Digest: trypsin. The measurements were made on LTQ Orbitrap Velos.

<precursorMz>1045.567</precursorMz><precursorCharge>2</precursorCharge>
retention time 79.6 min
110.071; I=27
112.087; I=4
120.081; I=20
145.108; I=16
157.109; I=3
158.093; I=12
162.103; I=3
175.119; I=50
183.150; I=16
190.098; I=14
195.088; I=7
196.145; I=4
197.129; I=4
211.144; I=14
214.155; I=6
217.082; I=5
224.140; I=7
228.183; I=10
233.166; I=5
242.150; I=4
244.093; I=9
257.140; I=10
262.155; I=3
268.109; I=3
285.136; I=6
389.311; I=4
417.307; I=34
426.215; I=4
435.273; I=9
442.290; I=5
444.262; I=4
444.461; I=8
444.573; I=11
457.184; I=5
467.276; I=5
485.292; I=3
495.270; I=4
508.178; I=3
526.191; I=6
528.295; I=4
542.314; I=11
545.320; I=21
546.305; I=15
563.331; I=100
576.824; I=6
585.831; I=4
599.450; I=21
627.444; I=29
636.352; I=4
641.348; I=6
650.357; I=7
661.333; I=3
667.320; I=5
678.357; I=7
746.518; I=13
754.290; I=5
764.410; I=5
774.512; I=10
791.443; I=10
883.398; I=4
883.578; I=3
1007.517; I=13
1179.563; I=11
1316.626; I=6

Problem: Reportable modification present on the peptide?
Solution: Yes: an iTRAQ 4-plex tag on the N-terminus and an iTRAQ 4-plex tag on K1.

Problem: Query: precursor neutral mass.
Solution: It is 2089.119 Da, since (m/z − 1.00728) × 2 gives that value.

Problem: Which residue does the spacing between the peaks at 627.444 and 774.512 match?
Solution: The two peaks differ by 147.068; this matches phenylalanine (F), residue mass 147.068.

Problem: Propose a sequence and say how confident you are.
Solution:
* (+144.10)-K(+144.10)PLFHGDSEIDQLFR: 99%

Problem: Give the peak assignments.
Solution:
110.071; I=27 H immonium
112.087; I=4 R-NH3 immonium
120.081; I=20 F immonium
145.108; I=16 intact tag
157.109; I=3 y1-H2O
158.093; I=12 y1-NH3
162.103; I=3 unassigned
175.119; I=50 y1
183.150; I=16 int(PL-CO)
190.098; I=14 unassigned
195.088; I=7 int(HG)
196.145; I=4 unassigned
197.129; I=4 unassigned
211.144; I=14 int(PL)
214.155; I=6 int(QL-CO)
217.082; I=5 int(SE)
224.140; I=7 unassigned
228.183; I=10 unassigned
233.166; I=5 unassigned
242.150; I=4 int(QL)
244.093; I=9 int(DQ)
257.140; I=10 int(FH-CO)
262.155; I=3 unassigned
268.109; I=3 unassigned
285.136; I=6 int(FH)
389.311; I=4 a1
417.307; I=34 b1
426.215; I=4 unassigned
435.273; I=9 y3
442.290; I=5 unassigned
444.262; I=4 unassigned
444.461; I=8 unassigned
444.573; I=11 unassigned
457.184; I=5 int(FHGD)
467.276; I=5 unassigned
485.292; I=3 unassigned
495.270; I=4 int(PLFH)
508.178; I=3 unassigned
526.191; I=6 unassigned
528.295; I=4 unassigned
542.314; I=11 b7(2+)
545.320; I=21 y4-H2O
546.305; I=15 y4-NH3
563.331; I=100 y4
576.824; I=6 b8-H2O(2+)
585.831; I=4 b8(2+)
599.450; I=21 a3
627.444; I=29 b3
636.352; I=4 unassigned
641.348; I=6 b9-H2O(2+)
650.357; I=7 b9(2+)
661.333; I=3 y5-NH3
667.320; I=5 int(PLFHGD)
678.357; I=7 y5
746.518; I=13 a4
754.290; I=5 unassigned
764.410; I=5 b11(2+)
774.512; I=10 b4
791.443; I=10 y6
883.398; I=4 unassigned
883.578; I=3 unassigned
1007.517; I=13 y8
1179.563; I=11 y10
1316.626; I=6 y11

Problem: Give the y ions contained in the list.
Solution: y1, y3, y4, y5, y6, y8, y10 and y11.

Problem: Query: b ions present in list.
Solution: b1, b3, b4, b7, b8, b9 and b11.

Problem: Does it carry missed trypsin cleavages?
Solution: No.

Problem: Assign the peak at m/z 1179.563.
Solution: That's y10 at m/z 1179.563, in other words the last 10 residues (GDSEIDQLFR), charge 1+.